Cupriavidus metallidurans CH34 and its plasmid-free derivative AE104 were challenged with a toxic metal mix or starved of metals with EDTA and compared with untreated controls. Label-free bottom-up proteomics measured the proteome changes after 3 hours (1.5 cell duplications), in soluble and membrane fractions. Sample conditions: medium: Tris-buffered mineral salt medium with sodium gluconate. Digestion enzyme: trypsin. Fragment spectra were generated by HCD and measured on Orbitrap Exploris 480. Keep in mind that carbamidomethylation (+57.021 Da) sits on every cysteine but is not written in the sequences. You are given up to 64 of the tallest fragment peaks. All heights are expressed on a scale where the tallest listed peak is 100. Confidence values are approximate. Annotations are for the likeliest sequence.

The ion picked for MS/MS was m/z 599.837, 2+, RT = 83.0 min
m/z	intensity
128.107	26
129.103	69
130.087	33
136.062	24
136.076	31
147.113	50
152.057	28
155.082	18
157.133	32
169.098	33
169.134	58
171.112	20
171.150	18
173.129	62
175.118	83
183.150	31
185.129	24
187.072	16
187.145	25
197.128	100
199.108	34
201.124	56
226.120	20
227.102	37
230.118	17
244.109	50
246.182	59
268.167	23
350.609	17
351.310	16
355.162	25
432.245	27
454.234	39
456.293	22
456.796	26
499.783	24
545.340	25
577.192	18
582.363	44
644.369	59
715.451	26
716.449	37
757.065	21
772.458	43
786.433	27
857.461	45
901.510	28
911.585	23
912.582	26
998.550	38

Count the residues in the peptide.
11 residues in total.

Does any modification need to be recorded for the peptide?
No.

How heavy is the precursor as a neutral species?
1197.659 Da. Working: subtract the proton mass 1.00728 from the m/z, then multiply by 2.

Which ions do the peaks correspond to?
129.103 y1-H2O
130.087 y1-NH3
147.113 y1
173.129 a2
201.124 b2
246.182 y2
355.162 internal-PEQ
432.245 y4
454.234 internal-PEQV
499.783 y9^2+
545.340 y5
772.458 y7
901.510 y8
998.550 y9

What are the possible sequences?
VTPEQVIADVK
How sure: 99%

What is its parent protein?
NADH-quinone oxidoreductase subunit F (nuoF, Q1LPV8), residues 44 to 54.

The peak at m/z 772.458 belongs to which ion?
The peak at m/z 772.458 comes from y7, that is, the last 7 residues (QVIADVK), charge 1+.